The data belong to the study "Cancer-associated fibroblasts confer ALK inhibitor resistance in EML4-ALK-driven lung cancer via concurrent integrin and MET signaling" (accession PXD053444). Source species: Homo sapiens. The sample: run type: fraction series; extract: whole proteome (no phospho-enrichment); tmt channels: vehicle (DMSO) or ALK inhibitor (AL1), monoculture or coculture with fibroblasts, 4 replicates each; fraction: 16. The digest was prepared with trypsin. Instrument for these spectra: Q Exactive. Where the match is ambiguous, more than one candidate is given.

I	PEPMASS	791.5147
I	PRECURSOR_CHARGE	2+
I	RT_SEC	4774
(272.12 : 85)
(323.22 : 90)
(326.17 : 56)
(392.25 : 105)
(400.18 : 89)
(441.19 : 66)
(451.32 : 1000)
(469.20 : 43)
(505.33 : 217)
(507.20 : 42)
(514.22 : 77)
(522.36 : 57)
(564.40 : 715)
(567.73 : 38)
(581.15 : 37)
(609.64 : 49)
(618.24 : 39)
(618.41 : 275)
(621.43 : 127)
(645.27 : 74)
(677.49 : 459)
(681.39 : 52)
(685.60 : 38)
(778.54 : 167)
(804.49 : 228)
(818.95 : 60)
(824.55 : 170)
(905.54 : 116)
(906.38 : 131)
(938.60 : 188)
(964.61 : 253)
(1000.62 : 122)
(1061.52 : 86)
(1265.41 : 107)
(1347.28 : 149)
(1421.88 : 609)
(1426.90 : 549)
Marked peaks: y1 (451.32), y2 (564.40), y3 (677.49), y4 (778.54), y5 (964.61), b1 (392.25), b2 (505.33), b3 (618.41), b4 (804.49), b5 (905.54), b6-18 (1000.62)
Suggested sequence: [TMTpro]-SLIWTLLK[TMTpro]
ID confidence: near certain, 99%
Modifications: a TMTpro tag on the N-terminus and a TMTpro tag on K8
Formula: C64[13C]14H130N12[15N]4O17
Error: -0.2 ppm
Backbone bonds with an ion: 7 of 7
From protein: Oxysterol-binding protein-related protein 8 (OSBPL8, Q9BZF1)
Taxon: Homo sapiens
Residues whose order the peaks leave open: none